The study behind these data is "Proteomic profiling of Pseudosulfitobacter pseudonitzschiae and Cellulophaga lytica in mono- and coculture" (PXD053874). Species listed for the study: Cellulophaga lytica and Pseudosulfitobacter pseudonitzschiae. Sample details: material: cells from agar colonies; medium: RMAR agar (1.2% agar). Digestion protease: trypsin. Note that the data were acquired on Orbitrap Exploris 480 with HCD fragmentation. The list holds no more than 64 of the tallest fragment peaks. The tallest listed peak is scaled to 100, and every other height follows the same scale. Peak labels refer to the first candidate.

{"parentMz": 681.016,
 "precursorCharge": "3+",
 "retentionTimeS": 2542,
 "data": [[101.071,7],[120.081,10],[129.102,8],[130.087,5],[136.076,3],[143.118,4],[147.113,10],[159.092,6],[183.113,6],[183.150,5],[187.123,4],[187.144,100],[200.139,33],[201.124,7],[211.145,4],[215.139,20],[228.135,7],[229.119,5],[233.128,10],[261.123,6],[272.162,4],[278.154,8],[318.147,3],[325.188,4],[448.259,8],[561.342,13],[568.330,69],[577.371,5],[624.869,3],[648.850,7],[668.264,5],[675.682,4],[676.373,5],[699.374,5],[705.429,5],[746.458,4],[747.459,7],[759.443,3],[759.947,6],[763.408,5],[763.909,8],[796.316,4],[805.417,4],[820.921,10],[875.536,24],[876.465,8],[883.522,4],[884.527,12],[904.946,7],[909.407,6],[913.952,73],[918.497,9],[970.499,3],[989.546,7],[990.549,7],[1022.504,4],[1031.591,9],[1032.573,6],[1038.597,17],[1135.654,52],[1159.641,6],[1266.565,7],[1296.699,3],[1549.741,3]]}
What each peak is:
- imm Q, 101.071
- y1-H2O, 129.102
- y1-NH3, 130.087
- y1, 147.113
- a2, 187.144
- int DI-CO, 201.124
- b2, 215.139
- int DI, 229.119
- b3, 272.162
- y2, 278.154
- y4, 448.259
- y5, 561.342
- y11^2, 648.850
- y6, 676.373
- y12^2, 699.374
- y14^2, 763.408
- y14^2+i, 763.909
- y7, 805.417
- y15^2, 820.921
- y17-H2O^2, 904.946
- y17^2, 913.952
- y8, 918.497
- y18^2, 970.499
- y9, 1031.591
- y10, 1159.641
- y11, 1296.699
Putative IDs:
1. TLGEDGATHQILEDIGLMK: 0.99
Chemical formula: C87H145N23O31S | Matched intensity: 48% | Protein: 1-deoxy-D-xylulose-5-phosphate synthase (Celly_0399, F0RIA8) | Position in protein: 116-134 | Precursor neutral mass: 2040.026 Da